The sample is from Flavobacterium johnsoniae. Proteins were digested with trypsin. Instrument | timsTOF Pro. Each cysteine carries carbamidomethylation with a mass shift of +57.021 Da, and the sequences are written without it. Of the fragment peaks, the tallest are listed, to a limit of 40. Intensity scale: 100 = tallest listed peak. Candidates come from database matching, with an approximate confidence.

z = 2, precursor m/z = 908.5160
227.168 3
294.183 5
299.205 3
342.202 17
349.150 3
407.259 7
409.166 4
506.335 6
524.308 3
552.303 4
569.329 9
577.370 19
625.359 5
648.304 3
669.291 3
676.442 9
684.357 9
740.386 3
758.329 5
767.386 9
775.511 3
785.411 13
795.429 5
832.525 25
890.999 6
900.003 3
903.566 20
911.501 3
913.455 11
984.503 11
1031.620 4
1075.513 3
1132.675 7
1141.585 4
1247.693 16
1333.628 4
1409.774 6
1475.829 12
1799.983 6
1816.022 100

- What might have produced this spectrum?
  ILDLNDTQAGVVAVIFK (0.99)

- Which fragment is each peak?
  y2: 294.183
b3: 342.202
y3: 407.259
y4: 506.335
b5-NH3: 552.303
b5: 569.329
y5: 577.370
y6: 676.442
b6: 684.357
b7-H2O: 767.386
y7: 775.511
b7: 785.411
y15(2+): 795.429
y8: 832.525
prec-NH3(2+): 900.003
y9: 903.566
b8: 913.455
b9: 984.503
y10: 1031.620
y11: 1132.675
y12: 1247.693
b14: 1409.774
prec: 1816.022

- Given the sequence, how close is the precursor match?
  Computed m/z 908.5144, giving +1.8 ppm error.

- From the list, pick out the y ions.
  y2, y3, y4, y5, y6, y7, y8, y9, y10, y11, y12 and y15.

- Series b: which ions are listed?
  b3, b5, b6, b7, b8, b9 and b14.